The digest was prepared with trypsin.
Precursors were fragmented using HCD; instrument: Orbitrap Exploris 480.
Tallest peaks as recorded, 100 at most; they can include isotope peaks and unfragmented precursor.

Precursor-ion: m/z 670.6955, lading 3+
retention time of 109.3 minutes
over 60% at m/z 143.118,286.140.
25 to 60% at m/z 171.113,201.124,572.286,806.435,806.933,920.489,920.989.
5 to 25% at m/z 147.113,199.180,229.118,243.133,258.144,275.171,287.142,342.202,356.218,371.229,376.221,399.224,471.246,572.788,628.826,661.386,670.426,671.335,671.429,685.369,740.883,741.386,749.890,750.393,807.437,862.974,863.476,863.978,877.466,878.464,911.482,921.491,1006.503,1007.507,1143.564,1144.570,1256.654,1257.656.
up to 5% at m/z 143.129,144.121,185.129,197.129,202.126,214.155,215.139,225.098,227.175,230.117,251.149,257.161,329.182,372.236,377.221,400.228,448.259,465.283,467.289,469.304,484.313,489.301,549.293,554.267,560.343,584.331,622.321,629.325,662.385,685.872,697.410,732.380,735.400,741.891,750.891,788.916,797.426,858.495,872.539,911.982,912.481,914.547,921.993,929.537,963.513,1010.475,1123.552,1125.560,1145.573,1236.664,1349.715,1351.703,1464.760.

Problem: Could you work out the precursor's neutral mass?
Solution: 2009.065 Da, the result of (m/z minus 1.00728) times 3.

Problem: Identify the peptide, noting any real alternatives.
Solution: {"GLDILELLHESETALTQK": "almost certain"}

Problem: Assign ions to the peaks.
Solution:
143.118  a2
144.121  a2 M+1
147.113  y1
171.113  b2
185.129  internal AL
197.129  internal LT-18
199.180  internal IL-28
201.124  internal LD-28
202.126  internal LD-28 M+1
215.139  internal LT
227.175  internal IL
229.118  internal LD
243.133  internal LE
251.149  internal LH
257.161  y2-18
258.144  a3
275.171  y2
286.140  b3
287.142  b3 M+1
342.202  internal LDI
356.218  internal ILE
371.229  a4
372.236  a4 M+1
376.221  y3
377.221  y3 M+1
399.224  b4
400.228  b4 M+1
469.304  internal ILEL
471.246  internal DILE
489.301  y4
560.343  y5
572.286  y10(2+)
572.788  y10(2+) M+1
628.826  y11(2+)
629.325  y11(2+) M+1
661.386  y6
662.385  y6 M+1
685.369  y12(2+)
685.872  y12(2+) M+1
740.883  y13-18(2+)
741.386  y13-18(2+) M+1
741.891  y13-18(2+) M+2
749.890  y13(2+)
750.393  y13(2+) M+1
750.891  y13(2+) M+2
797.426  y14-18(2+)
806.435  y14(2+)
806.933  y14(2+) M+1
807.437  y14(2+) M+2
862.974  y15(2+)
863.476  y15(2+) M+1
863.978  y15(2+) M+2
877.466  y8
878.464  y8 M+1
911.482  y16-18(2+)
911.982  y16-18(2+) M+1
912.481  y16-18(2+) M+2
920.489  y16(2+)
920.989  y16(2+) M+1
921.491  y16(2+) M+2
921.993  y16(2+) M+3
1006.503  y9
1007.507  y9 M+1
1125.560  y10-18
1143.564  y10
1144.570  y10 M+1
1145.573  y10 M+2
1256.654  y11
1257.656  y11 M+1

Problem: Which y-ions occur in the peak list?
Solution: y1, y2, y3, y4, y5, y6, y8, y9, y10, y11, y12, y13, y14, y15 and y16.

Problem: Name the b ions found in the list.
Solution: b2, b3 and b4.